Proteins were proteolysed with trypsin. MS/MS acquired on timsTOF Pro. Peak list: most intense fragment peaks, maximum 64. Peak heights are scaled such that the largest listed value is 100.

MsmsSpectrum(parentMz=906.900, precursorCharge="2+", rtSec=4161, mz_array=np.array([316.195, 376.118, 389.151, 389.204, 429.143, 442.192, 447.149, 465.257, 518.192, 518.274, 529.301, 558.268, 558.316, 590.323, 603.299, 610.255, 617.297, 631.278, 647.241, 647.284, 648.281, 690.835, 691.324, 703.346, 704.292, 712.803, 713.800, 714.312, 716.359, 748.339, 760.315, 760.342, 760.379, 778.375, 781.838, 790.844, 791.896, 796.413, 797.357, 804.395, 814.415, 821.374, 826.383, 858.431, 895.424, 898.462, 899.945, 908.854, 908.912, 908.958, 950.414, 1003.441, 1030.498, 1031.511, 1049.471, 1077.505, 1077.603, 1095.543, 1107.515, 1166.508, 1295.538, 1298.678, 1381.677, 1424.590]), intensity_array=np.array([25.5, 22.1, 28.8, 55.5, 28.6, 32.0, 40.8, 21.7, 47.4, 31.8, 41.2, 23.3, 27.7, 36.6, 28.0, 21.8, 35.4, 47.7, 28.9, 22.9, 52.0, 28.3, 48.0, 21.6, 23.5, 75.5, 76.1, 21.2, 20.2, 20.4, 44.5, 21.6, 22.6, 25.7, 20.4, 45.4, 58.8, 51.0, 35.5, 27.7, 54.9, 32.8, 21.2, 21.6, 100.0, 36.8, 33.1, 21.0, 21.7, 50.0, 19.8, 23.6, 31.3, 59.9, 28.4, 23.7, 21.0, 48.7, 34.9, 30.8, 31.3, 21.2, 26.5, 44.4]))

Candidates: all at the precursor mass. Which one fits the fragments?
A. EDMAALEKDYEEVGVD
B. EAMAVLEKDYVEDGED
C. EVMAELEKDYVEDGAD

A, i.e. EDMAALEKDYEEVGVD. For the b and y ions, the match counts are 14 for A, 0 for B and 0 for C.

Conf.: very strong, 98%
Explained peaks: 376.118 b3, 389.151 int DMAA, 389.204 y4, 429.143 b4-H2O, 447.149 b4, 518.192 b5, 631.278 b6, 647.284 y6, 648.281 b11^2, 704.292 b12-NH3^2, 712.803 b12^2, 760.315 b7, 781.838 b14-H2O^2, 790.844 b14^2, 1003.441 b9, 1166.508 b10, 1295.538 b11, 1424.590 b12